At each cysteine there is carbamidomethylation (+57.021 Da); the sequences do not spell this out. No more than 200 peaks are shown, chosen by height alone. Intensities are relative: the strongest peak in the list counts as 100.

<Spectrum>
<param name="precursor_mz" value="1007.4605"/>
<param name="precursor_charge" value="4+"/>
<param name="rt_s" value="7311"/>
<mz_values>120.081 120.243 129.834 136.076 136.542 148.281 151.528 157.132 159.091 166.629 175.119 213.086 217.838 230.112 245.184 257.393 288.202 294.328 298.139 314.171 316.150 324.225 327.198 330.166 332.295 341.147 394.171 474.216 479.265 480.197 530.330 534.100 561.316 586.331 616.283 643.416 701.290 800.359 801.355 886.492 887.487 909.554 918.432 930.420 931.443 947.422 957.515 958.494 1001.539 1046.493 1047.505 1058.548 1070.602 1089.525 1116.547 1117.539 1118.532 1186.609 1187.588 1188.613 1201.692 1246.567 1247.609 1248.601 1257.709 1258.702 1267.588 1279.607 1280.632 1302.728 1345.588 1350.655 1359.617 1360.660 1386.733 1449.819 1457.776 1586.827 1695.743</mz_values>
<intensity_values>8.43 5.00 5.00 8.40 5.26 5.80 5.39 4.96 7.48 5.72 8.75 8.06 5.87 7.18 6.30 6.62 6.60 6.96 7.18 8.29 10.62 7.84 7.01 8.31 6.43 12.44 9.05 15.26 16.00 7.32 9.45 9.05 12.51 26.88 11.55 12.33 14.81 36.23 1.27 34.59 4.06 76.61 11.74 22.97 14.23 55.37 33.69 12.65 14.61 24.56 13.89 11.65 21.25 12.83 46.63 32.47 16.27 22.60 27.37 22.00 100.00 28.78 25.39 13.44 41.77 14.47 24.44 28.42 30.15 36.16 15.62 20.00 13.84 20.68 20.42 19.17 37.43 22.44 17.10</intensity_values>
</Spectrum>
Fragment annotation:
  175.12 y1
  288.20 y2
  530.33 y4
  643.42 y5
  886.49 y7
  1001.54 y8
  1116.55 y9
  1279.61 y10
  1350.66 y11
  701.29 b6
  800.36 b7
  947.42 b8
  474.22 b8(2+)
  1046.49 b9
  1246.57 b11
  314.17 int. AEL
  120.08 imm(F)
  136.08 imm(Y)
  801.36 b7 M+1
  1047.51 b9 M+1
Top candidate: DRGDQEVFVAELQEMQETQVDNDAYDDNEIEIIR
Certainty: 0.90
Modified residues: none; Bonds covered: 14 of 33; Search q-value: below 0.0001; Organism: Staphylococcus aureus; Stretches of unproven order: D1-E6, A10-E11, L12-D23, N28-E29, E31-I32

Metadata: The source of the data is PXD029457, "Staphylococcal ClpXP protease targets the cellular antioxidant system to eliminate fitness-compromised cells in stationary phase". Biological source: Staphylococcus aureus. Digested with trypsin. MS used: Orbitrap Fusion Lumos.